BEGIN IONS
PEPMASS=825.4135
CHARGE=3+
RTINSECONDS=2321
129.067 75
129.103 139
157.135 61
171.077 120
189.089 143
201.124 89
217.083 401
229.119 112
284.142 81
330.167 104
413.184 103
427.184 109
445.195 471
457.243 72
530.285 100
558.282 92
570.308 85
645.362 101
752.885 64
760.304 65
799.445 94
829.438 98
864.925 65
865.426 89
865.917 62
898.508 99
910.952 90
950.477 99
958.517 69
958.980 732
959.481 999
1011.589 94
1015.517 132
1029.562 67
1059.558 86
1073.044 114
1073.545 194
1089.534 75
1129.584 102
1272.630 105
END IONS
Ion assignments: y17++ isotope (959.481), y17++ (958.980), b4 (445.195), b2 (217.083), y19++ isotope (1073.545), a2 (189.089), y18++ (1015.517), y19++ (1073.044), DL internal (229.119), b4-H2O (427.184), b3 (330.167), PWE internal (413.184), y20++ (1129.584), y6 (645.362), a5 (530.285), y17-NH3++ (950.477), b5 (558.282), DL-CO internal (201.124), PW internal (284.142), AG internal (129.067), KEQA internal (457.243), y9 (958.517), y10 (1029.562), PWEMTD internal (760.304), y14++ (752.885)
Suggested sequence: TDLDLPWEMTDKAEALKEQAGL 90%
Chemical formula: C108H172N26O38S
Error: +5.7 ppm
Matched intensity: 77%
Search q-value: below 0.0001
Neutral mass: 2473.219 Da

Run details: The sample derives from Acididesulfobacillus acetoxydans. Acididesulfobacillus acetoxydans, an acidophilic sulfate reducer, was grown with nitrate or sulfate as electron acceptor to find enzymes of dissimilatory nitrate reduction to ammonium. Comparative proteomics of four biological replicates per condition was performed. Experimental condition: strain: DSM 29876; material: cells; medium: anoxic basal medium with glycerol and yeast extract; time: mid-exponential phase; treatment: sulfate as electron acceptor (20 mM sulfate). The peptides result from digestion with trypsin. MS2 spectra: HCD, acquired on Orbitrap Exploris 480.